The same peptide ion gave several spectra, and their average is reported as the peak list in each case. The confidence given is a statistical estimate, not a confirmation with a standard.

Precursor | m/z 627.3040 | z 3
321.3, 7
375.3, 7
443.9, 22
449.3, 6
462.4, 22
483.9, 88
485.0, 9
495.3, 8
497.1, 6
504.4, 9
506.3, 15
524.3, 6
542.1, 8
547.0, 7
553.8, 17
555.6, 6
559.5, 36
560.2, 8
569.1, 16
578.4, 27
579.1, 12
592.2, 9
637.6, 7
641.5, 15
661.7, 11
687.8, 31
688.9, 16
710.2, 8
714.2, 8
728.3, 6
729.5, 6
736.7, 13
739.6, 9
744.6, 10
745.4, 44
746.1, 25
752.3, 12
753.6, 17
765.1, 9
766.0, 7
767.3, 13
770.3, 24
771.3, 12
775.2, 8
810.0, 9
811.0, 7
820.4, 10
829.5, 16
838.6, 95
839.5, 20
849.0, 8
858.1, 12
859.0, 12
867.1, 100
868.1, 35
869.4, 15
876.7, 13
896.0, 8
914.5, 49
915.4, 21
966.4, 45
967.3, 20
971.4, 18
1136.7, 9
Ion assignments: 375.3 -> y(3), 504.4 -> y(4), 641.5 -> y(5), 321.3 -> y(5)++, 770.3 -> y(6), 869.4 -> y(7), 966.4 -> y(8), 483.9 -> y(8)++, 1136.7 -> y(10), 569.1 -> y(10)++, 637.6 -> y(11)++, 687.8 -> y(12)++, 745.4 -> y(13)++, 838.6 -> y(14)++, 559.5 -> y(14)+++, 867.1 -> y(15)++, 914.5 -> b(8), 555.6 -> b(10)++, 753.6 -> b(13)++, 810.0 -> b(14)++, 752.3 -> y(6)-H2O, 506.3 -> b(4) or b(9)++, 771.3 -> y(6) isotope, 915.4 -> b(8) isotope, 967.3 -> y(8) isotope
Peptide matches:
- FGWDTHGLPVEHEIDK: very high, 99%
Modifications: none
Elemental formula: C86H122N22O26
Matched intensity: 60%
Bond coverage: 13 of 15
Protein: Isoleucine--tRNA ligase, cytoplasmic (irs1, O13651)
Protein positions: 77-92
Protein's organism: Schizosaccharomyces pombe

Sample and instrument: The sample was prepared from Schizosaccharomyces pombe. Tandem mass spectra were obtained by CID. The fragment scans are low resolution (about ±0.5 m/z).